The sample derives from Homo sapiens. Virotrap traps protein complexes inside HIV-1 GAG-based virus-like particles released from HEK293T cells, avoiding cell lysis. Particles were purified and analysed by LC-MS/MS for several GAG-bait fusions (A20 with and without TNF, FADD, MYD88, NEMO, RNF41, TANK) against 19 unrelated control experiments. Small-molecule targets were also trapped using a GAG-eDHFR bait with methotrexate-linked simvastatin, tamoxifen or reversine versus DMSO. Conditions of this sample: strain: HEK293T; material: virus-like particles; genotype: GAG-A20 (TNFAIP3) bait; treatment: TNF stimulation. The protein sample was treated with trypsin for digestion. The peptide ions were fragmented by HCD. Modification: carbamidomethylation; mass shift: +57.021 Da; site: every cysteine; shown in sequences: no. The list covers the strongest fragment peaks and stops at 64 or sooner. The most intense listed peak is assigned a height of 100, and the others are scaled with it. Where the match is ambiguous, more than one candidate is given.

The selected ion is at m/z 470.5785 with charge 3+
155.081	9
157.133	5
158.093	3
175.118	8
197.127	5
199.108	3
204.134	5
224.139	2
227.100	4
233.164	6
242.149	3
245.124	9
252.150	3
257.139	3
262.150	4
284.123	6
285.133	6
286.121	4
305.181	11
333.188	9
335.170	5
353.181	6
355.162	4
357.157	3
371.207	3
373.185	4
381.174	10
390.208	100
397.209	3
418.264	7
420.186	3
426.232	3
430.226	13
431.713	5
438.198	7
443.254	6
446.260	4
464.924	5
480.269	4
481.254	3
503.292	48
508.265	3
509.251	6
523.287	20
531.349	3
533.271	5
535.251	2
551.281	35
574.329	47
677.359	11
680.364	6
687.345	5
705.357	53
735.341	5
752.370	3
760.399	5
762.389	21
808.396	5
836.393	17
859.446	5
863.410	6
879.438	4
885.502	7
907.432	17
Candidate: PGPEGLPGMALGASR 0.99
Mods: none; Formula: C60H100N18O19S; Calculated monoisotopic mass: 1408.7133 Da; Error: +0.3 ppm; Explained intensity: 79%; Bond coverage: 12 of 14; Protein match: Tumor necrosis factor alpha-induced protein 3 (TNFAIP3, P21580); Location: 425-439; Precursor neutral mass: 1408.714 Da
Annotated peaks: 175.118 y1 +R, 262.150 y2 +S, 333.188 y3 +A, 390.208 y4 +G, 503.292 y5 +L, 252.150 y5(2+), 574.329 y6 +A, 762.389 y8 +GM, 859.446 y9 +P, 430.226 y9(2+), 155.081 b2 +PG, 381.174 b4 +PE, 438.198 b5 +G, 551.281 b6 +L, 705.357 b8 +PG, 836.393 b9 +M, 907.432 b10 +A, 158.093 y1-NH3, 245.124 y2-NH3, 373.185 y4-NH3, 420.186 b5-H2O, 533.271 b6-H2O, 687.345 b8-H2O, 224.139 a3, 353.181 a4, 523.287 a6, 677.359 a8, 808.396 a9, 879.438 a10, 199.108 int(PE-CO), 227.100 int(PE), 242.149 int(ALG), 284.123 int(GPE), 286.121 int(PGM), 357.157 int(PGMA), 397.209 int(PEGL)